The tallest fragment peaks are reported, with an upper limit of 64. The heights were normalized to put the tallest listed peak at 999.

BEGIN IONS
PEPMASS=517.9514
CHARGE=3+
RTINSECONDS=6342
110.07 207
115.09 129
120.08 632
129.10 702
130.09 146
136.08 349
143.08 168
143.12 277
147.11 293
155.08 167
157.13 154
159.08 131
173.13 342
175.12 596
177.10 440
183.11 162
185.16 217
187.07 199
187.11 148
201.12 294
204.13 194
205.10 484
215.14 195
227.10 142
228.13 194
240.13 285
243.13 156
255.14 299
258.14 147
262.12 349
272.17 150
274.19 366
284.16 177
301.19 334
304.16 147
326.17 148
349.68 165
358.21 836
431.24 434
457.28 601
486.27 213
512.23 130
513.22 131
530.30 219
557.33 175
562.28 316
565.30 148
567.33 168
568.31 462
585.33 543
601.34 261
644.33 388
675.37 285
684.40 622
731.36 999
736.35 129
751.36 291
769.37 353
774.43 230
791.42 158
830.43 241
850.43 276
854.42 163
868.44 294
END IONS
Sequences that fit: {"EKPQ[Deamidated]VGEVVQVGPGK": "fairly confident, 95%"}
Chemical formula: C68H114N18O23
Theoretical neutral mass: 1550.8304 Da
Precursor mass error: +1.3 ppm
Bonds covered: 9 of 14
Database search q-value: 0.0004
Ions assigned: {"y1-18": 129.10, "y1-17": 130.09, "y1": 147.11, "y2-17": 187.11, "y2": 204.13, "b2-18": 240.13, "b2": 258.14, "y3": 301.19, "y4": 358.21, "y5": 457.28, "internal-PQ[Deamidated]VGE": 512.23, "b5-18": 565.30, "y6-17": 568.31, "y6": 585.33, "y7": 684.40, "b7-18": 751.36, "b7": 769.37, "b8-18": 850.43, "b8": 868.44}

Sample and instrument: Conditions of this sample: organism: Synechococcus; treatment: cyanophage infection. The enzyme used for digestion was trypsin. The measurements used Q Exactive as the mass spectrometer and HCD for fragmentation.